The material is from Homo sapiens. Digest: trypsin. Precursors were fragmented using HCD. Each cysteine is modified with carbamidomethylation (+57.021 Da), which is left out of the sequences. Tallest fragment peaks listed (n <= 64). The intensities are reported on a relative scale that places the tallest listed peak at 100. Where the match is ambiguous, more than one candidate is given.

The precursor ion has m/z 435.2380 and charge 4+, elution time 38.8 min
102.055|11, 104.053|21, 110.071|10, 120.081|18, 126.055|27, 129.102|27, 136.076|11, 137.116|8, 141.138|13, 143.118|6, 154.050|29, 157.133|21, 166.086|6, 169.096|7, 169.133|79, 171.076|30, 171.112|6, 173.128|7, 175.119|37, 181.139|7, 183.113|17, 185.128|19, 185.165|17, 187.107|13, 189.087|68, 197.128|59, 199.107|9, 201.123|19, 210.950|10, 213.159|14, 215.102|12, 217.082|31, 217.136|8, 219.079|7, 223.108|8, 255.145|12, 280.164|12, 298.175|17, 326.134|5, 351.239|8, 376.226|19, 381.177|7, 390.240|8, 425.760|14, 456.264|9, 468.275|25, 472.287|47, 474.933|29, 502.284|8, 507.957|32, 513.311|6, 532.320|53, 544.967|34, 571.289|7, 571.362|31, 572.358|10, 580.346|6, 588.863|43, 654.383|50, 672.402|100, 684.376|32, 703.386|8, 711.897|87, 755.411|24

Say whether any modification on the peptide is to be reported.
None to report.

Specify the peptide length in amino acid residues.
Residue count: 14.

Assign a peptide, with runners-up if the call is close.
1) SEVDMLKIRSEFKR, firm

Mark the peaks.
immonium E: 102.055
immonium M: 104.053
immonium F: 120.081
y1: 175.119
a2: 189.087
b2: 217.082
y7++: 468.275
y11+++: 474.933
y12+++: 507.957
y8++: 532.320
y9-NH3++: 580.346
y9++: 588.863
y10++: 654.383
y11-NH3++: 703.386
y11++: 711.897

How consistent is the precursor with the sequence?
Taking 435.2384 as the calculated m/z, the error equals -0.8 ppm.

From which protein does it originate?
Annexin A2 (ANXA2, P07355), residues 296 to 309 (shared; other genes: 1).

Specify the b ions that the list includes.
b2.

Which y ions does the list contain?
y1, y7, y8, y9, y10, y11 and y12.